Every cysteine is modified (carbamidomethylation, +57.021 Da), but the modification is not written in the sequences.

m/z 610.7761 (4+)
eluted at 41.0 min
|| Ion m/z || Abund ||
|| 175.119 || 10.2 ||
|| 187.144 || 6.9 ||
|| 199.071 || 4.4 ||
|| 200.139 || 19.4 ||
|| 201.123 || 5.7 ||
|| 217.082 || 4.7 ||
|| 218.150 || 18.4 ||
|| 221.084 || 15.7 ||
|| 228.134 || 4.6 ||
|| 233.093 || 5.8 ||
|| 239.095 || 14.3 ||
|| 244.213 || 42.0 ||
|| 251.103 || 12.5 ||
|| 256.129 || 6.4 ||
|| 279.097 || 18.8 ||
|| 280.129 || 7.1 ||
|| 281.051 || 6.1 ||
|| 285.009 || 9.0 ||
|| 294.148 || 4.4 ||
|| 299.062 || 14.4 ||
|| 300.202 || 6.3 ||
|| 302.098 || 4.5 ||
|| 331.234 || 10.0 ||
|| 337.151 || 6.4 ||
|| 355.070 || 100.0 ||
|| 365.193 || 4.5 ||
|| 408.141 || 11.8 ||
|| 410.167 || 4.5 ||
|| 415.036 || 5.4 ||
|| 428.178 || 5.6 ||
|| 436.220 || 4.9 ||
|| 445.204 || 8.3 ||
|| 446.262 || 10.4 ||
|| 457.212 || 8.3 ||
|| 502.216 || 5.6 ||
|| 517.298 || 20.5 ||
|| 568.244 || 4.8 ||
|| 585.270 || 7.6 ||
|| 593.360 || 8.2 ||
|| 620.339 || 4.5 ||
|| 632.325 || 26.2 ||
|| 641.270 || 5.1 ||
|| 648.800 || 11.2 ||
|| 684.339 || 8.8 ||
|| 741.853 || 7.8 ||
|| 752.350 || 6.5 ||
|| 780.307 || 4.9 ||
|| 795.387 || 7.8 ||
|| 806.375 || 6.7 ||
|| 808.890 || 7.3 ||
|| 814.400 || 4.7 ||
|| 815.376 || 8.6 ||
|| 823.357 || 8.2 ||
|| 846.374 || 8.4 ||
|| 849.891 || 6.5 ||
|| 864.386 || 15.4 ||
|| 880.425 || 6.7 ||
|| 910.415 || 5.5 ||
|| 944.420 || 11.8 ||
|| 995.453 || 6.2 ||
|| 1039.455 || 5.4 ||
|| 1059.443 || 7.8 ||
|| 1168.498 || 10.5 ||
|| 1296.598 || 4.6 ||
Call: NLHM(+15.99)ETSESVKEEDYDADIAK 99%
PTMs: oxidation on M4
Monoisotopic mass: 2439.0748 Da
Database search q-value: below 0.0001
Assignments: 200.14 [a2], 201.12 [y2-NH3], 218.15 [y2], 228.13 [b2], 302.10 [DAD internal], 331.23 [y3], 365.19 [b3], 446.26 [y4], 502.22 [KEED internal], 517.30 [y5], 632.33 [y6], 641.27 [b5], 648.80 [y11^2], 741.85 [y13^2], 795.39 [y7], 806.38 [y14^2], 823.36 [b14^2], 849.89 [y15^2], 910.42 [y8], 1039.46 [y9], 1168.50 [y10], 1296.60 [y11]
Probable second peptide in the scan: YDEMVQYM(+15.99)K (2+, m/z 611.76): 279.10 [b2], 294.15 [y2], 408.14 [b3], 457.21 [y3], 585.27 [y4], 684.34 [y5], 815.38 [y6], 944.42 [y7], 1059.44 [y8]

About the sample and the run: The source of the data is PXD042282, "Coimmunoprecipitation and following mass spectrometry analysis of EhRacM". Species: Entamoeba histolytica HM-1:IMSS. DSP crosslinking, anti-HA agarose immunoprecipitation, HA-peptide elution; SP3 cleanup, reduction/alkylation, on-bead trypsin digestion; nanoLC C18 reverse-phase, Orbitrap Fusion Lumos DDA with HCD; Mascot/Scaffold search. Conditions of this sample: strain: HM-1:IMSS; material: trophozoites; genotype: empty vector (pEhEx-HA mock); treatment: DSP crosslinking; medium: BIS medium; extract: anti-HA co-immunoprecipitation eluate. The peptides come from proteins digested with trypsin. Note that the instrument was Orbitrap Fusion Lumos.